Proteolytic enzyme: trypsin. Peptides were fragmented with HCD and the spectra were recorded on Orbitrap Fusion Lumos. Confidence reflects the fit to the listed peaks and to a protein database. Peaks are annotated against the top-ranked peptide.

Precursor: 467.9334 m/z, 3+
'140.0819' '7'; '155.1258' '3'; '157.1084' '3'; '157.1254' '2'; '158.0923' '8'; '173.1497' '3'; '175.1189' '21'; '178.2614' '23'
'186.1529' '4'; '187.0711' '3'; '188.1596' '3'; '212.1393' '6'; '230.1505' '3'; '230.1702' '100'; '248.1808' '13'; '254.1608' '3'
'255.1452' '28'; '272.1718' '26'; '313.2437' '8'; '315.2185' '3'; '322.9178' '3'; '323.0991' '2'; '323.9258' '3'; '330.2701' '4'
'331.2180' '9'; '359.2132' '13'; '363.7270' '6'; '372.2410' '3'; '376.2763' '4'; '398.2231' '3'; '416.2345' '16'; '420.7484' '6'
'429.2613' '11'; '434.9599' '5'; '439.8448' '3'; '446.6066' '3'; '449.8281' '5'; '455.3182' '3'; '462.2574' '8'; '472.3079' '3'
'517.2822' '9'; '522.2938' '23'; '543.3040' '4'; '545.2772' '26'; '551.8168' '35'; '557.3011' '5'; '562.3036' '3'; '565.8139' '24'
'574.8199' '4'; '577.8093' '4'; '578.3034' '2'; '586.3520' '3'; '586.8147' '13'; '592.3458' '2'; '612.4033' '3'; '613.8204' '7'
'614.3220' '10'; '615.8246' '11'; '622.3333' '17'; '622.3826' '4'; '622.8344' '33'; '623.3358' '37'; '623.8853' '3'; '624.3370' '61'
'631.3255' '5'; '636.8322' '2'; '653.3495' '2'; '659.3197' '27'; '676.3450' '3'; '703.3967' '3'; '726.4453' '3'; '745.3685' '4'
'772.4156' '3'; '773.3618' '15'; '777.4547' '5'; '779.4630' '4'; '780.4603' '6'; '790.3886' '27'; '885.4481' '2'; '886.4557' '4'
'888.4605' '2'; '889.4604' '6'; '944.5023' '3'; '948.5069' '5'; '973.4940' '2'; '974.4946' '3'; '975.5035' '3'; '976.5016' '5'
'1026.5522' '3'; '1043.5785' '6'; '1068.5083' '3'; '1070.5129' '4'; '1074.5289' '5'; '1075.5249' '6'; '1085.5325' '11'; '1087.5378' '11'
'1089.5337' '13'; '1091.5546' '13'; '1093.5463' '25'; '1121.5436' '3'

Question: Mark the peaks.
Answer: y_1 (175.12), y_2 (272.17), y_3++ (315.22), y_4++ (372.24), y_5++ (429.26), y_7 (1043.58), y_7++ (522.29), b_1 (359.21), b_2 (416.23), b_3 (545.28), b_4 (659.32), b_5 (773.36), b_6++ (565.81), y_1-H2O (157.11), y_1-NH3 (158.09), y_2-H2O (254.16), y_2-NH3 (255.15), y_3-NH3 (612.40), y_4-NH3 (726.45), y_4-NH3++ (363.73), y_5-NH3++ (420.75), y_7-NH3 (1026.55), b_2-H2O (398.22), b_6-NH3++ (557.30), a_1 (331.22), a_3 (517.28), a_4 (631.33), a_5 (745.37), precursor-NH3+++ (462.26), NNK(tmt) internal (586.35), intact tag (230.17)

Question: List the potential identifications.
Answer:
1. (tmt)-EGENNK(tmt)PR | 99%